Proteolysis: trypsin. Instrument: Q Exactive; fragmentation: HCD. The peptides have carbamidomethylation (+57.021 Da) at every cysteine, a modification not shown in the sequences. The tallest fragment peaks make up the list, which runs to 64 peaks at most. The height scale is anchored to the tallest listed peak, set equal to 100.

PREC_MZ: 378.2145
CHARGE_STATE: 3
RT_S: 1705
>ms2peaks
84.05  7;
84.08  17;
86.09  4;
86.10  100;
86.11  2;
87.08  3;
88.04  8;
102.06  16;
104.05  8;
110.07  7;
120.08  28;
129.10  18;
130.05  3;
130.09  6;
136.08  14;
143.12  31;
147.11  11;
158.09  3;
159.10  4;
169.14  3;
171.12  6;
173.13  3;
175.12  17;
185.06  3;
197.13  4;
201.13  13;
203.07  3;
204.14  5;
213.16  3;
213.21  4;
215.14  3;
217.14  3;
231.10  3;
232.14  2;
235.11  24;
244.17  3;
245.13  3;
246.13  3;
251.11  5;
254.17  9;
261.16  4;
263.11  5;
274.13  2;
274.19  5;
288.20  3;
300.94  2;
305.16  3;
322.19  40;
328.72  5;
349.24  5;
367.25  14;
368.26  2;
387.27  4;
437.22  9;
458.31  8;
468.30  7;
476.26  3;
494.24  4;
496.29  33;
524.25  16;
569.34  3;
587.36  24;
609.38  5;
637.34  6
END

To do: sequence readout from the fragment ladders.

The precursor appears at m/z 378.2145 with charge 3+; its neutral mass is 1131.622 Da.

y series | from C-terminus | start H2O + H+ (19.018):
y1 175.12: +156.10 = R
y2 322.19: +147.07 = F
y3 437.22: +115.03 = D
y4 524.25: +87.03 = S
y5 637.34: +113.09 = L/I
Step from the last y ion to MH+: 495.29 = a gap, not read here

b ladder, starting at 1.007 for a proton, read from the N-terminus:
b2 254.17: +253.16 = a gap consistent with P + R
b3 367.25: +113.08 = L/I
b4 496.29: +129.04 = E
b5 609.38: +113.09 = L/I

These steps get as far as [253.16 Da]LELSDFR, leaving the gaps open. Mass does not tell L from I, so L stands for either.

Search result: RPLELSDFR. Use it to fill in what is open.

253.16 = RP (calculated 253.154)
Calculated mass 1131.604 Da; observed 1131.622 Da.

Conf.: 0.99
Peaks accounted for:
175.12: y1 +R
322.19: y2 +F
437.22: y3 +D
524.25: y4 +S
637.34: y5 +L
254.17: b2 +RP
367.25: b3 +L
496.29: b4 +E
609.38: b5 +L
158.09: y1-NH3
305.16: y2-NH3
349.24: b3-H2O
468.30: a4
173.13: internal LS-CO
185.06: internal SD-H2O
201.13: internal LS
203.07: internal SD
235.11: internal DF-CO
263.11: internal DF
84.05: imm(E-H2O)
86.10: imm(L/I)
88.04: imm(D)
102.06: imm(E)
120.08: imm(F)